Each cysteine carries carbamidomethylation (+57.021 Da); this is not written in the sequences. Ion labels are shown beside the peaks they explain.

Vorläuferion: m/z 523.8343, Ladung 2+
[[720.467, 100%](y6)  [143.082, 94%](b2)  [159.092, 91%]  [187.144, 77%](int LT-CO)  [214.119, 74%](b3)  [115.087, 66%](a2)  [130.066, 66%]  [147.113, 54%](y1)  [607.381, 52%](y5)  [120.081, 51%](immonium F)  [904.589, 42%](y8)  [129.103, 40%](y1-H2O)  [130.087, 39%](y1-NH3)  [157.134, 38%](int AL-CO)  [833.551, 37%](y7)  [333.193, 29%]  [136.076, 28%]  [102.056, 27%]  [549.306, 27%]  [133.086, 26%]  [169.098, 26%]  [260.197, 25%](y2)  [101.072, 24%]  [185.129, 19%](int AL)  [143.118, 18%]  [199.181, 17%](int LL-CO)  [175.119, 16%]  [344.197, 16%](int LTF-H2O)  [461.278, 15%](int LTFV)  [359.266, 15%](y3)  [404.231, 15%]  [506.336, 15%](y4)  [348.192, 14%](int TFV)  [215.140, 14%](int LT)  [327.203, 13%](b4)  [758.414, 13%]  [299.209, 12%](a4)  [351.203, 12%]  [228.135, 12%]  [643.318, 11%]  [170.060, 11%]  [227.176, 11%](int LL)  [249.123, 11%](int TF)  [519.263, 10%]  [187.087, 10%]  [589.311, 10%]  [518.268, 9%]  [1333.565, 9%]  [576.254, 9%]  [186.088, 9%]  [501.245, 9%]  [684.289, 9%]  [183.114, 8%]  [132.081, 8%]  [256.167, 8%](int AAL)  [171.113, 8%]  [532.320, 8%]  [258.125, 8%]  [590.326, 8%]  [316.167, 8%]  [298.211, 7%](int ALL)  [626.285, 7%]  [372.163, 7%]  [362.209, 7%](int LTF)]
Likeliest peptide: AAALLTFVLK
Confidence in the match: 99%
Formula: C51H87N11O12
Monoisotopic mass: 1045.6536 Da
Mass error: +0.5 ppm
Matched intensity: 62%
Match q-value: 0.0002
Protein's organism: Trypanosoma brucei
Observed mass: 1045.654 Da
Residues the ladder does not order: none

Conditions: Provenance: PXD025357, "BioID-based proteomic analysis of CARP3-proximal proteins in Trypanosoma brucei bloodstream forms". Biological source: Trypanosoma brucei. Recorded for this sample: material: cells; time: bloodstream form. Protease used: trypsin. Acquired on Q Exactive. Charge deconvolution was applied to those fragments whose charge was readable.